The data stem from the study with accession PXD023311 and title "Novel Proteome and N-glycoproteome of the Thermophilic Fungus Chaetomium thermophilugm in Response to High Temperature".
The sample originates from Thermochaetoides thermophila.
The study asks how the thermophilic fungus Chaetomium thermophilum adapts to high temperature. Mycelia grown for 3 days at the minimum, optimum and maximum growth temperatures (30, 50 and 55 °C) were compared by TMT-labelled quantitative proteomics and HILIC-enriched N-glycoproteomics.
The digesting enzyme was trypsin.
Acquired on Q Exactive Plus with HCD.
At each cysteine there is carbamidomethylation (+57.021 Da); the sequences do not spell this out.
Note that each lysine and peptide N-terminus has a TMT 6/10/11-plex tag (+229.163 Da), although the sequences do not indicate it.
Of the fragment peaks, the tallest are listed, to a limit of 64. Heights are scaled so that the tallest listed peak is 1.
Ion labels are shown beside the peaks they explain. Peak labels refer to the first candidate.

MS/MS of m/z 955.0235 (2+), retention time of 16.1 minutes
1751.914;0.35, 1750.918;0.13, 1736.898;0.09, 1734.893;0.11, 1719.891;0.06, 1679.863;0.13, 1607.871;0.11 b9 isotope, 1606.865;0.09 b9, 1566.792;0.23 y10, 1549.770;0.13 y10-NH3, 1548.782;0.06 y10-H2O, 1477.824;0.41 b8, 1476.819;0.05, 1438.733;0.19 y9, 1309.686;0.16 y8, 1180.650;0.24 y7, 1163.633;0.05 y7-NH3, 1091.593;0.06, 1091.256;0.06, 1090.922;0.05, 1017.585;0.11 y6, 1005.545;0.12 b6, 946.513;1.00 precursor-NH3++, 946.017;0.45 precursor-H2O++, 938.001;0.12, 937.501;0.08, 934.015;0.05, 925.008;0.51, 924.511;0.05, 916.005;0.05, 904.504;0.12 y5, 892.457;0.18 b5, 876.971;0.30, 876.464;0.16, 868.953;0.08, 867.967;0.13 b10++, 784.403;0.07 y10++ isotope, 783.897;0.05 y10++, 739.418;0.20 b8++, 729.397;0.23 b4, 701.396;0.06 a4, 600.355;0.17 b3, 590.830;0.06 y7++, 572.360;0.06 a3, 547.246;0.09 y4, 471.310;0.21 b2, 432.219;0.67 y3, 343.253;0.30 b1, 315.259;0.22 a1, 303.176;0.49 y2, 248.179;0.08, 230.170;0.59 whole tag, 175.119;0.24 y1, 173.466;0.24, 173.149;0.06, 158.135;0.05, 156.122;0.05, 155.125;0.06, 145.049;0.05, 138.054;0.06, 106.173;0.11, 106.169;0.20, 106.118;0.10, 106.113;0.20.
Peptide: LQEEYIKDEQR
Probability correct: 99%
Elemental formula: C78[13C]8H139N19[15N]2O27
Calculated monoisotopic mass: 1908.0358 Da
Mass error: -1.8 ppm
Intensity explained: 67%
Bonds covered: 10 of 10
From protein: 26S proteasome regulatory subunit 6B homolog (CTHT_0016320, G0S283)
Precursor neutral mass: 1908.032 Da
Residues the ladder does not order: none